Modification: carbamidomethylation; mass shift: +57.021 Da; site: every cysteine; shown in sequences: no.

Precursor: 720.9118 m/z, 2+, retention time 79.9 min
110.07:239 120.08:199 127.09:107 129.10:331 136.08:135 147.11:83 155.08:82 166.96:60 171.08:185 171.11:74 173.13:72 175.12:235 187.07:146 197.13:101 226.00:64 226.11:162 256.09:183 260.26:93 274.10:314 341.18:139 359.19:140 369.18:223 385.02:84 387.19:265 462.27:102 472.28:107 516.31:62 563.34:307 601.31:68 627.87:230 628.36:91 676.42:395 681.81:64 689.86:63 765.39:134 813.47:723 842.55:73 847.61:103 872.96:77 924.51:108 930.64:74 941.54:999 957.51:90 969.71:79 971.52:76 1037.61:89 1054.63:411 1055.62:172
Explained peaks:
175.12,y1
563.34,y4
676.42,y5
813.47,y6
941.54,y7
1054.63,y8
627.87,y10(2+)
187.07,b2
274.10,b3
387.19,b4
765.39,b7
924.51,y7-NH3
256.09,b3-H2O
369.18,b4-H2O
359.19,a4
110.07,immonium H
120.08,immonium F
Proposed peptide: ADSLIQHIQFLR
Probability correct: 0.90
Formula: C65H105N19O18
Matched intensity: 62%
Cleavages seen: 8 of 11
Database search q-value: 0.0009
From protein: Keratin, type II cytoskeletal 75-like isoform X1 (LOC110090289, A0A6J0VFU1)
Location: 310-321
Organism: Pogona vitticeps
Observed mass: 1439.809 Da
Residues the ladder does not order: A1-D2, Q9-L11

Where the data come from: The study's record names Anolis carolinensis and Pogona vitticeps. The study tests whether genes linked to claws (hair keratin homologs and epidermal differentiation complex genes EDYM1 and EDCCs) are expressed as proteins in lizard claws. Claws or claw-bearing toes and skin of the green anole and bearded dragon were compared by shotgun proteomics. For digestion, trypsin was used. Instrument: Orbitrap Exploris 480, HCD.